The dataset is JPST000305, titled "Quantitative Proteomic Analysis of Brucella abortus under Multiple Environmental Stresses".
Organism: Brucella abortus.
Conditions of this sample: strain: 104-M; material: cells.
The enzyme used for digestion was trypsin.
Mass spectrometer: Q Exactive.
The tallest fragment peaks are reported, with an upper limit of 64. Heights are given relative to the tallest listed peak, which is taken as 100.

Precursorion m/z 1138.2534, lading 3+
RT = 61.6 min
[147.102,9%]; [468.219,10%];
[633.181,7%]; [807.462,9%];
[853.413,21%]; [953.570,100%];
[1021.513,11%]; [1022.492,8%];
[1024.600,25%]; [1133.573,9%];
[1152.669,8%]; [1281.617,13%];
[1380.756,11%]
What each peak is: {"953.570": "y(9)", "1024.600": "y(10)", "1152.669": "y(12)", "1380.756": "y(14)", "853.413": "b(8)", "1021.513": "b(10)", "1281.617": "b(12)", "468.219": "internal PNANA"}
Suggested sequence: AALPTDHFPAPYPNANAAAAANNGAAPPDLSLIAK
Reliability: 0.60
Not ruled out: none
Neutral mass: 3411.738 Da